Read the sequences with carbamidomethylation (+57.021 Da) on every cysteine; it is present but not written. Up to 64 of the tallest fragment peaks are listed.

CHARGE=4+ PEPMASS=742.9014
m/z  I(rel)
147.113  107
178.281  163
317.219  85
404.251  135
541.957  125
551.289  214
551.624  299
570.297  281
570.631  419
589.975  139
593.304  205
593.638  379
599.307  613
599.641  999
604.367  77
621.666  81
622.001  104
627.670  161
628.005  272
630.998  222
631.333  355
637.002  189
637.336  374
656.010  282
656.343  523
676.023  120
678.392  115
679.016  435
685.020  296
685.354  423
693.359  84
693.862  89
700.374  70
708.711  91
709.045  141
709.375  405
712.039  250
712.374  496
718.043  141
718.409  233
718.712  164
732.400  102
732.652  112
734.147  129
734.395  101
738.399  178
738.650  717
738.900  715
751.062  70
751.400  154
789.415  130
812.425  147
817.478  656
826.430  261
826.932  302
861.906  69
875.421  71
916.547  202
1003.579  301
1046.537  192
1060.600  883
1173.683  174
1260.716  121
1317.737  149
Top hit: unidentified

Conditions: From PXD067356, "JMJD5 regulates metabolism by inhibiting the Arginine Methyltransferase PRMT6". Species in the dataset: Homo sapiens and Mus musculus. Experimental condition: genotype: JMJD5 wild type. The proteins were cleaved with trypsin. Measured on Orbitrap Fusion Lumos (HCD).